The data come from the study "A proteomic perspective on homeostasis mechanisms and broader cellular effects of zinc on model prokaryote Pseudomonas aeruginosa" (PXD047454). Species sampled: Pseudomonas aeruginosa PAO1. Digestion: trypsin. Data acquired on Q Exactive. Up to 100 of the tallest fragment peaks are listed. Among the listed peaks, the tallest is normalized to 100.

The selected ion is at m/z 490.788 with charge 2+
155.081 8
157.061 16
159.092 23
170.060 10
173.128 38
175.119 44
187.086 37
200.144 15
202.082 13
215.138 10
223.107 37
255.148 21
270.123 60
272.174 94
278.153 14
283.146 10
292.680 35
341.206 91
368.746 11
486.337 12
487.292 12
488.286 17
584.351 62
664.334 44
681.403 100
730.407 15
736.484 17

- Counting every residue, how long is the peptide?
  The peptide is 8 residues long.

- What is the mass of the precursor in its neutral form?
  Taking the proton mass 1.00728 off the m/z and then multiplying by 2 gives 979.561 Da.

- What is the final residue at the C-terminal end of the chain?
  The residue is arginine (R).

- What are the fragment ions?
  {"159.09": "imm. W", "175.12": "y1", "272.17": "a2", "292.68": "y5^2+", "341.21": "y6^2+", "584.35": "y5", "681.40": "y6"}

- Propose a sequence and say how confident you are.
  WLPPQALR (confidence 99%)

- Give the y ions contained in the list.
  y1, y5 and y6.